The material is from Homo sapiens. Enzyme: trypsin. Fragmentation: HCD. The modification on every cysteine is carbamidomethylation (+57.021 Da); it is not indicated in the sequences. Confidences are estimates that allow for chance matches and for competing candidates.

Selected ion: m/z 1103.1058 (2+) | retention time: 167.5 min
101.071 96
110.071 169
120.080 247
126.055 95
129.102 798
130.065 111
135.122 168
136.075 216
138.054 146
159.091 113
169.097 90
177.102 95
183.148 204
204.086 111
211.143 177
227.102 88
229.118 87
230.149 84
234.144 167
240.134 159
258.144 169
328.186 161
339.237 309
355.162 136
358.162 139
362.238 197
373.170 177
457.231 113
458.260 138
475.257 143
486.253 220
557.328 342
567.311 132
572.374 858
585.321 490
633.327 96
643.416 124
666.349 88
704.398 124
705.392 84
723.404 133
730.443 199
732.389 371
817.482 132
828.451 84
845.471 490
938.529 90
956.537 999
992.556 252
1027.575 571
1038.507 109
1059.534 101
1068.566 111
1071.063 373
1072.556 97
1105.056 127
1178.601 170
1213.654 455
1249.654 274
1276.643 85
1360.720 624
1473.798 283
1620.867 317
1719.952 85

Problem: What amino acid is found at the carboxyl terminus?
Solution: Lysine (K)

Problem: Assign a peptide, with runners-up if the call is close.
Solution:
- KEDLVFIFWAPESAPLKSK (confidence 0.99)

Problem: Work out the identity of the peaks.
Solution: y9 (956.537) | y5 (572.374) | y1-H2O (129.102) | y12 (1360.720) | y10 (1027.575) | b5 (585.321) | b7 (845.471) | y11 (1213.654) | b6 (732.389) | a5 (557.328) | y14 (1620.867) | int. PLK (339.237) | y13 (1473.798) | b10 (1249.654) | imm(F) (120.080) | b4 (486.253) | int. PL-CO (183.148) | y7 (730.443) | y3 (362.238) | b3 (373.170) | int. PL (211.143) | b2 (258.144) | y2 (234.144) | int. DLV (328.186) | b2-H2O (240.134) | a4 (458.260) | b3-H2O (355.162) | b5-H2O (567.311) | a7 (817.482) | a6 (704.398) | y6 (643.416) | imm(W) (159.091) | int. EDLV (457.231) | y9-H2O (938.529) | int. AP (169.097) | int. PE (227.102) | int. DL (229.118) | y15 (1719.952) | b7-NH3 (828.451) | a2 (230.149)

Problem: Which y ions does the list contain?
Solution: y2, y3, y5, y6, y7, y9, y10, y11, y12, y13, y14 and y15.

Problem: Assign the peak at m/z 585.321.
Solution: It is b5 at m/z 585.321: the first 5 residues (KEDLV), charge 1+.

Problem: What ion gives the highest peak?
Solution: What appears at m/z 956.537 is y9, namely the last 9 residues (PESAPLKSK), charge 1+.

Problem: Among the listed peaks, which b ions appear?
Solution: b2, b3, b4, b5, b6, b7 and b10.